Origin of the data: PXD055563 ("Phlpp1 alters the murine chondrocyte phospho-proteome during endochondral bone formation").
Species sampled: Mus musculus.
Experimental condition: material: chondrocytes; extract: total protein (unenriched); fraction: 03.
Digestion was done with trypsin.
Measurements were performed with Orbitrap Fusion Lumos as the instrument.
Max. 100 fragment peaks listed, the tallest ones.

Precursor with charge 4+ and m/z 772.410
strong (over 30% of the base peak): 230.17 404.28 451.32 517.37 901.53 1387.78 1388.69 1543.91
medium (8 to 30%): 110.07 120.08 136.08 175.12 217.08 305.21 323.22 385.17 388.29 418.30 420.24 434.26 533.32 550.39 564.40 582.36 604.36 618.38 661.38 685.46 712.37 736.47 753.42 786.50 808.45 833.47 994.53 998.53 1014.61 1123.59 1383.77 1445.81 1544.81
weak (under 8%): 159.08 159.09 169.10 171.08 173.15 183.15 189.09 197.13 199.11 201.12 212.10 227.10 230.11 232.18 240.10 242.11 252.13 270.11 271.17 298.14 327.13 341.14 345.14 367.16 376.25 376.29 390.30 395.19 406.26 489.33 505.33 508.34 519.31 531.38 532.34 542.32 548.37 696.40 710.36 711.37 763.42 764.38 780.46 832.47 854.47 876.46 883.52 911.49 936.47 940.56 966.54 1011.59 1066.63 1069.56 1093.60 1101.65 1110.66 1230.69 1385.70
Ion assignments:
451.32,y1
582.36,y2
696.40,y3
753.42,y4
854.47,y5
911.49,y6
998.53,y7
1069.56,y8
404.28,b1
517.37,b2
685.46,b4
786.50,b5
901.53,b6
1014.61,b7
1101.65,b8
1230.69,b9
883.52,b6-18
376.29,a1
212.10,TAG-18 internal
230.11,TAG internal
327.13,SEQ-18 internal
345.14,SEQ internal
385.17,PATD internal
305.21,cleaved tag
Likeliest peptide: (+304.21)-VIPATDLSEQISTAGTEASGTGNMK(+304.21)
Chance of being right: 99%
Lower-ranked matches: none
Calculated mass: 3085.6098 Da
Protein match: Glycogen phosphorylase, liver form (Pygl, Q9ET01)
Residues: 657-681
Protein's organism: Mus musculus
Observed mass: 3085.611 Da